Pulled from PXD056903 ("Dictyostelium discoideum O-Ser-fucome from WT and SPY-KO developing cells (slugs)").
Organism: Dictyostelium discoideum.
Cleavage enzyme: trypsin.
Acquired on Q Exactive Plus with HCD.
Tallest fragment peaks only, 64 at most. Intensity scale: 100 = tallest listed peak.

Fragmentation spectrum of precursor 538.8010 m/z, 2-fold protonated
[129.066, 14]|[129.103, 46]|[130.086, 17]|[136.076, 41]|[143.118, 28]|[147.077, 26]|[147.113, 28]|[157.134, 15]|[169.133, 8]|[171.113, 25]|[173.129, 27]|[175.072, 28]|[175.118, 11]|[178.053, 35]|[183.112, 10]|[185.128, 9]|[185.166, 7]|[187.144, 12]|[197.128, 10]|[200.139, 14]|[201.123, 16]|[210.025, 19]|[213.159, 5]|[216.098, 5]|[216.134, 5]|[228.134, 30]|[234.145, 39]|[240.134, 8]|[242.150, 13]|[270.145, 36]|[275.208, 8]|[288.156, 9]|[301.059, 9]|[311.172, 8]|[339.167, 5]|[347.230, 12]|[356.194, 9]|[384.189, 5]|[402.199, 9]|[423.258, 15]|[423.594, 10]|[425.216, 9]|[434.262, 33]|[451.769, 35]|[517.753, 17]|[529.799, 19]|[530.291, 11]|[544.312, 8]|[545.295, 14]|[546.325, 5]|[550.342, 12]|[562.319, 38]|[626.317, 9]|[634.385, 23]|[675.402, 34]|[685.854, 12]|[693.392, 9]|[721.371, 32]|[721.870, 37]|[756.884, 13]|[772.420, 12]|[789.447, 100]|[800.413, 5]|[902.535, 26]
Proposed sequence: SSINLQSLSK, 99%
Elemental formula: C45H81N13O17
Mass error: +0.1 ppm
Matched intensity: 60%
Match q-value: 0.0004
Protein: RCR-type E3 ubiquitin transferase (DDB_G0284853, Q54P29)
Protein positions: 1721-1730
Taxon: Dictyostelium discoideum
Precursor neutral mass: 1075.587 Da
Order not fixed by the main ion series: none
Peak identities:
ion	m/z
y7+	789.447
y1-H2O+	129.103
y2+	234.145
y5+	562.319
b3-H2O+	270.145
y8++	451.769
y6+	675.402
y4+	434.262
internal IN	228.134
b2+	175.072
y1+	147.113
internal SI-CO	173.129
a2+	147.077
y8+	902.535
parent-H2O++	529.799
y1-NH3+	130.086
internal SI	201.123
y5-NH3+	545.295
internal IN-CO	200.139
internal LQ	242.150
y7-NH3+	772.420
y3+	347.230
parent-NH3++	530.291
internal SI-H2O	183.112
b4+	402.199
b3+	288.156
internal NLQ	356.194
b6-NH3+	626.317
y5-H2O+	544.312
y2-H2O+	216.134
internal QS	216.098
b4-H2O+	384.189